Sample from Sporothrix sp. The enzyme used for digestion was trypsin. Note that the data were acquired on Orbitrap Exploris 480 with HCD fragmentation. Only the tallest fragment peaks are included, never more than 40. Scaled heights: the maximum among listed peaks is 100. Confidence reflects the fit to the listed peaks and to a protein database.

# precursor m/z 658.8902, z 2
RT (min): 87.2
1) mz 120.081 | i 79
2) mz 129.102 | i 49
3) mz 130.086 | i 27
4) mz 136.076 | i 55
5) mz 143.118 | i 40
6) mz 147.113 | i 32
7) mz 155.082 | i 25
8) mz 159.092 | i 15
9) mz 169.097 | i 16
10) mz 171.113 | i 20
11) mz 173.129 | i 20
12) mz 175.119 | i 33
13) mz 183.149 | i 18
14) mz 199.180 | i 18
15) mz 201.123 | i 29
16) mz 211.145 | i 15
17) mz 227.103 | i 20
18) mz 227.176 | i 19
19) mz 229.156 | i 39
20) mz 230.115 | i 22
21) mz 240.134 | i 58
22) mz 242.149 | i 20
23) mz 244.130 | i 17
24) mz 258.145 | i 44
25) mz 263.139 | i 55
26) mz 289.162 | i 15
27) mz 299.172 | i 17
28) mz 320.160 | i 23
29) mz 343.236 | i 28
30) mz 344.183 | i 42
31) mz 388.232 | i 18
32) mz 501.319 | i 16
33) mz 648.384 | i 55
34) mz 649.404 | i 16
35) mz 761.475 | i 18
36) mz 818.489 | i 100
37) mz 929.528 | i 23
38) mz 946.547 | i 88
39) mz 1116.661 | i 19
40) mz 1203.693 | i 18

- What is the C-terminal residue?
  R, that is, arginine.

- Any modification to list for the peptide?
  No, none.

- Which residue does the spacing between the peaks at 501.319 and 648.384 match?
  The step is 147.065; phenylalanine (F) has residue mass 147.068 and matches it.

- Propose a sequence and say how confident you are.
  ISGIQGIFLVNR
Conf.: secure

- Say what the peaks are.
  818.49 y7
946.55 y8
120.08 Imm-F
240.13 b3-H2O
648.38 y5
258.15 b3
143.12 internal-GI-CO
175.12 y1
201.12 b2
171.11 internal-GI
173.13 a2
242.15 internal-IQ
1116.66 y10
1203.69 y11
388.23 y3
761.48 y6
299.17 internal-GIQ
501.32 y4
289.16 y2